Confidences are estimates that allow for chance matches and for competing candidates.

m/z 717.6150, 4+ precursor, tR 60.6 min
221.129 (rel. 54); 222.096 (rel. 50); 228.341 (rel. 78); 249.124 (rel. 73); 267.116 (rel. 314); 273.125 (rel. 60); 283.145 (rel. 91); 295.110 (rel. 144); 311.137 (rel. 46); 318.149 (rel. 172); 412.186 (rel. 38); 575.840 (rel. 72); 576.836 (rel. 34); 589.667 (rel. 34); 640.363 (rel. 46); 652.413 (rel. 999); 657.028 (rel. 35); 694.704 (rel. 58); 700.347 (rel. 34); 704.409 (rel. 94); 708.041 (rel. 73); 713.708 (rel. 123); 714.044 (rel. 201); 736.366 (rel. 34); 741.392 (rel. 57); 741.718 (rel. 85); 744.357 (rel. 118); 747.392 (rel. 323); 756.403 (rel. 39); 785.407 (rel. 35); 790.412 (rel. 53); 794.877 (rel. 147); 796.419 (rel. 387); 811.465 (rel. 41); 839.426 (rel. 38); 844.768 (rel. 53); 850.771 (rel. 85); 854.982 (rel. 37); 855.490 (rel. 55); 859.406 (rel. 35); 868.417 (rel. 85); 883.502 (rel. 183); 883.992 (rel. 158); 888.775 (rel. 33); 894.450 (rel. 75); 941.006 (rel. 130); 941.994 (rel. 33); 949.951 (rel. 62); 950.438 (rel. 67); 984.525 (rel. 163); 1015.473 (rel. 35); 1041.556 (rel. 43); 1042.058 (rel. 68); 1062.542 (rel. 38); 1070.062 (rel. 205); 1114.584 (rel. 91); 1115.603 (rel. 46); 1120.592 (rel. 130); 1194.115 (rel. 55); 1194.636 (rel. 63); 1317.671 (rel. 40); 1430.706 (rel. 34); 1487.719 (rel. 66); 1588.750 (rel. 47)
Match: SVMYFTGNSDGSTIKENRLDPPIVAR
Estimated confidence: 99%
Alternative assignments: none close
Molecular formula: C124H199N35O41S
Calculated monoisotopic mass: 2866.4283 Da
Share of listed intensity explained: 73%
Bond coverage: 15 of 25
Taxon: Mus musculus
Measured neutral mass: 2866.431 Da
Stretches of unproven order: S1-V2, T13-I14, N17-D20, P21-R26
Labelled peaks: y6 = 652.413, y22^3 = 796.419, y21^3 = 747.392, int MY-CO = 267.116, y20^2 = 1070.062, y20^3+i = 714.044, y16^2 = 883.502, b3 = 318.149, y18^2 = 984.525, b15^2 = 794.877, int MY = 295.110, y17^2 = 941.006, y21^2 = 1120.592, y20^3 = 713.708, y12^2 = 704.409, int YF-CO = 283.145, y23^3 = 850.771, y24^3 = 894.450, int FT = 249.124, y10^2 = 575.840, y19^2+i = 1042.058, y19^3 = 694.704, y22^2 = 1194.115, y15^2+i = 855.490, int FT-CO = 221.129, b15 = 1588.750, y11^2 = 640.363, int YF = 311.137, y19^2 = 1041.556, y14^2 = 811.465, int YFT = 412.186, y15^2 = 854.982, b16^2 = 859.406

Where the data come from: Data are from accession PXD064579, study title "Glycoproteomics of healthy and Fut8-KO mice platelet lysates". Organism: Mus musculus. Recorded for this sample: material: platelet lysate; extract: HILIC glycopeptide enrichment of tryptic peptides. The peptides come from proteins digested with trypsin. The mass spectrometer used was Orbitrap Exploris 480, with HCD as the fragmentation method.